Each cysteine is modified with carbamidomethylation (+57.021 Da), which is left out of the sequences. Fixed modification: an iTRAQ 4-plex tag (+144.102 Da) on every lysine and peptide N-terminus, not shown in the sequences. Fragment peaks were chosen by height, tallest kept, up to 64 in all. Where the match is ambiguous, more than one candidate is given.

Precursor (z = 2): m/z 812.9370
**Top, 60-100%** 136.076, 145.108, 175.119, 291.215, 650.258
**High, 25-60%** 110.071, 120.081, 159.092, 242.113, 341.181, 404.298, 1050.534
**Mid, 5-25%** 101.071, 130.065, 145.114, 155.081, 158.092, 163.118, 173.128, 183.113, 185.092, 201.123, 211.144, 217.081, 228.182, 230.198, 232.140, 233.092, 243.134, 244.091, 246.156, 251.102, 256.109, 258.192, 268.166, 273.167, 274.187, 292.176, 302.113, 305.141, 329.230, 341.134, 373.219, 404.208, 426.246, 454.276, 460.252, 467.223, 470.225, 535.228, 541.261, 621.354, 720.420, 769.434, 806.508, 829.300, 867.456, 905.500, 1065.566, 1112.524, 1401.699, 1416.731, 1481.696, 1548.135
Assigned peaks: 145.11 [whole tag], 230.20 [a1], 258.19 [b1], 274.19 [y1-17], 291.22 [y1], 373.22 [b2], 404.30 [y2], 460.25 [b3], 621.35 [y4], 720.42 [y5], 905.50 [y7]
Possible peptides: {"IDSLM(+15.99)NAVGCLK": 0.99}
Elemental formula: C63[13C]6H121N17[15N]2O21S2 | Backbone bonds with an ion: 8 of 11 | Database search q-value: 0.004 | Order not shown by the fragments: L4-M5, N6-A7, G9-C10

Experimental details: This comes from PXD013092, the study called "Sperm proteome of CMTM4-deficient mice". Organism of origin: Mus musculus. Recorded for this sample: material: sperm; itraq mix: Cmtm4 knockout and wild type. Digestion was done with trypsin. Recorded on Q Exactive.